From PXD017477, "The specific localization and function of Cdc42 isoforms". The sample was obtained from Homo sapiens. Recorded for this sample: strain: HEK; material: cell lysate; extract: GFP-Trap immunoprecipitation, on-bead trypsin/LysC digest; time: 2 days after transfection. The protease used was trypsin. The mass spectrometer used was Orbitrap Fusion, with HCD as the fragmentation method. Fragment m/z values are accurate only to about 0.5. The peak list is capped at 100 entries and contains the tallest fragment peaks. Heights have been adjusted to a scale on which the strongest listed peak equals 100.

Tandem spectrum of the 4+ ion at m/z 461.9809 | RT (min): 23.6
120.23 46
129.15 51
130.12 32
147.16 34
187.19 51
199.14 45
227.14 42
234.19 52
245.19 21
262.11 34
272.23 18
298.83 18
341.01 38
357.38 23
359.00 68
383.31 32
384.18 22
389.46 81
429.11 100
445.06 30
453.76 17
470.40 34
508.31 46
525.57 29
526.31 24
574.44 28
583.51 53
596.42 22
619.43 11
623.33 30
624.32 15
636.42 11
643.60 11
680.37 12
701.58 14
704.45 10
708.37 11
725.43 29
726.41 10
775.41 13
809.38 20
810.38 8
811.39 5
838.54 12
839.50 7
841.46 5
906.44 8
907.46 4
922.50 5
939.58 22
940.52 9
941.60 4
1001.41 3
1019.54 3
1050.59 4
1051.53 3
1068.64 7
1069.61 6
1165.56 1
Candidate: NFEDSSPETLEAHKIK
Match probability: 99%
Theoretical neutral mass: 1843.8952 Da
Precursor mass error: -0.4 ppm
Share of listed intensity explained: 49%
Bonds covered: 8 of 15
Protein: Importin-11 (IPO11, Q9UI26)
Order not fixed by the main ion series: N1-F2, E3-S6, A12-I15
Peak assignments: [(389.46, "y10+++ or b7++"), (583.51, "y10++"), (234.19, "a2+"), (129.15, "y1-H2O+"), (120.23, "imm F"), (508.31, "y4-NH3+"), (470.40, "y8++"), (262.11, "b2+"), (147.16, "y1+"), (725.43, "y6+"), (574.44, "y10-H2O++"), (596.42, "y5+"), (939.58, "y8+"), (245.19, "b2-NH3+"), (298.83, "y5++"), (453.76, "b8++"), (680.37, "b6+"), (838.54, "y7+"), (708.37, "y6-NH3+"), (726.41, "y6+ isotope"), (940.52, "y8+ isotope"), (906.44, "b8+"), (1068.64, "y9+"), (839.50, "y7+ isotope"), (1069.61, "y9+ isotope"), (922.50, "y8-NH3+"), (1050.59, "y9-H2O+"), (907.46, "b8+ isotope"), (1051.53, "y9-H2O+ isotope"), (1165.56, "y10+")]